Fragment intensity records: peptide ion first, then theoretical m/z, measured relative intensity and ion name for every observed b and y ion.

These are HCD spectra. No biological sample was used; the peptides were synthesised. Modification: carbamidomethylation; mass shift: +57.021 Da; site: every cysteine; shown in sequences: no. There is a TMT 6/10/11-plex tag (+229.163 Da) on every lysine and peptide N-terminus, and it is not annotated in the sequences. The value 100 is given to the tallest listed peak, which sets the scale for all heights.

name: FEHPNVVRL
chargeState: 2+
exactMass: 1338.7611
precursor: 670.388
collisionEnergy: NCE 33
mz: [288.203, 370.700, 377.239, 387.271, 417.751, 427.722, 477.256, 482.272, 486.340, 506.281, 526.790, 600.383, 604.841, 643.340, 697.436, 740.393, 834.494, 854.436, 953.504, 963.537, 1052.573]
relInt: [11, 2, 43, 8, 3, 68, 73, 2, 5, 100, 36, 5, 72, 94, 86, 1, 61, 5, 6, 24, 7]
ann: ["y2", "b4 2+", "b1", "y3", "y7 2+", "b5 2+", "b6 2+", "y8 2+", "y4", "b2", "b7 2+", "y5", "b8 2+", "b3", "y6", "b4", "y7", "b5", "b6", "y8", "b7"]

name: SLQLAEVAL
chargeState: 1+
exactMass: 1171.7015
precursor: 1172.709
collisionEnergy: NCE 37
mz: [317.202, 430.286, 558.345, 671.429, 742.466, 871.509, 970.577, 1041.614]
relInt: [33, 38, 100, 47, 45, 53, 10, 3]
ann: ["b1", "b2", "b3", "b4", "b5", "b6", "b7", "b8"]

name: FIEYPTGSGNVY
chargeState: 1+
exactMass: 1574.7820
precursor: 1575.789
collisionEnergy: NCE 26
mz: [377.239, 490.323, 596.267, 619.365, 782.429, 794.368, 879.481, 957.431, 980.529, 1037.551, 1086.474, 1124.583, 1181.604, 1199.558, 1295.647, 1394.715]
relInt: [9, 15, 3, 47, 100, 49, 7, 21, 22, 12, 3, 22, 10, 3, 30, 55]
ann: ["b1", "b2", "y6", "b3", "b4", "y8", "b5", "y9", "b6", "b7", "y10", "b8", "b9", "y11", "b10", "b11"]

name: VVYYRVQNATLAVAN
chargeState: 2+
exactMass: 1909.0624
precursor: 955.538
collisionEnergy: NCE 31
mz: [133.061, 204.098, 303.166, 329.239, 374.203, 428.307, 487.287, 569.335, 591.370, 626.356, 661.875, 712.398, 768.940, 804.459, 853.993, 889.512, 1137.662, 1322.742, 1423.790, 1607.911]
relInt: [5, 9, 2, 14, 1, 9, 1, 1, 3, 3, 4, 17, 33, 100, 70, 41, 1, 1, 1, 1]
ann: ["y1", "y2", "y3", "b1", "y4", "b2", "y5", "b7 2+", "b3", "b8 2+", "b9 2+", "b10 2+", "b11 2+", "b12 2+", "b13 2+", "b14 2+", "b7", "b9", "b10", "b12"]

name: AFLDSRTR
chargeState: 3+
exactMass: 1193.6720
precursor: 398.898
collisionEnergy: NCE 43
mz: [175.119, 216.638, 260.154, 276.167, 301.207, 317.667, 374.209, 447.743, 448.276, 460.264, 519.300, 561.360, 634.327, 676.387]
relInt: [32, 3, 100, 36, 72, 2, 3, 4, 43, 2, 3, 5, 1, 8]
ann: ["y1", "y3 2+", "y4 2+", "y2", "b1", "y5 2+", "y6 2+", "y7 2+", "b2", "b6 2+", "y4", "b3", "y5", "b4"]